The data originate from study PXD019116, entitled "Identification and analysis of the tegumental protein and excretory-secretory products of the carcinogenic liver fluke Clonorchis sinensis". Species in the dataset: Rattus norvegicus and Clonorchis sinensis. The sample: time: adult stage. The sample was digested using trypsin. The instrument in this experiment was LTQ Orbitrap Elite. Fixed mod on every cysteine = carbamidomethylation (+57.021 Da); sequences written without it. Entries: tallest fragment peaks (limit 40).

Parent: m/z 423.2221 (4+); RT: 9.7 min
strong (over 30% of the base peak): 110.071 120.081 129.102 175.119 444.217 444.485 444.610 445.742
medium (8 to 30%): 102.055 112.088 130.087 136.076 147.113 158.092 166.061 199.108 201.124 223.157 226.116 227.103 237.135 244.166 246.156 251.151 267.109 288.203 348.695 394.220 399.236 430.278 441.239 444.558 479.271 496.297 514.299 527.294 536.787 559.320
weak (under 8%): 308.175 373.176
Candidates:
  LVHAESVEEHELAAR (confidence 0.90)
Elemental formula: C72H116N22O25 | Theoretical neutral mass: 1688.8482 Da | Precursor error: +6.6 ppm | Explained intensity: 28% | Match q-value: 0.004 | Measured neutral mass: 1688.859 Da
Peak assignments:
110.071: imm H
175.119: y1
559.320: y5
102.055: imm E
158.092: y1-NH3
430.278: y4
246.156: y2
348.695: y6^2+
112.088: imm R-NH3